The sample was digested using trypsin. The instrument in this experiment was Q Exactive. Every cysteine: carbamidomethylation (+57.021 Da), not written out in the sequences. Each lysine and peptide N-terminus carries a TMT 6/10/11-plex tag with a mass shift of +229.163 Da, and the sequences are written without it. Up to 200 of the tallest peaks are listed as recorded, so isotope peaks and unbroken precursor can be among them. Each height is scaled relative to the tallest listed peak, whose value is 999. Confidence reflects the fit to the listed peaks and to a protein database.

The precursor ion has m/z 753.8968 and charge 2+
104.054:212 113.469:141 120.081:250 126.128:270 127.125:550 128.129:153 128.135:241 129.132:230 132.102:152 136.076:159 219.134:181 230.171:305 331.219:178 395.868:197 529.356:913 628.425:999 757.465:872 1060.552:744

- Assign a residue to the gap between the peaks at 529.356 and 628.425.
  For a gap of 99.069, the match is valine (V), with residue mass 99.068.

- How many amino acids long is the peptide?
  Residues: 12.

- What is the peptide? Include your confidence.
  TVVVEMGDVESL
Estimated confidence: 99%

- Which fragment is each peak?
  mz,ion
628.425,b(4)
529.356,b(3)
757.465,b(5)
1060.552,b(8)
127.125,tag reporter
230.171,intact tag
126.128,tag reporter
128.135,tag reporter
129.132,tag reporter
104.054,immonium M
219.134,y(2)
331.219,b(1)
128.129,tag reporter
132.102,y(1)

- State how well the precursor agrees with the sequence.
  Referenced to the computed m/z of 753.8998, the error is -3.9 ppm.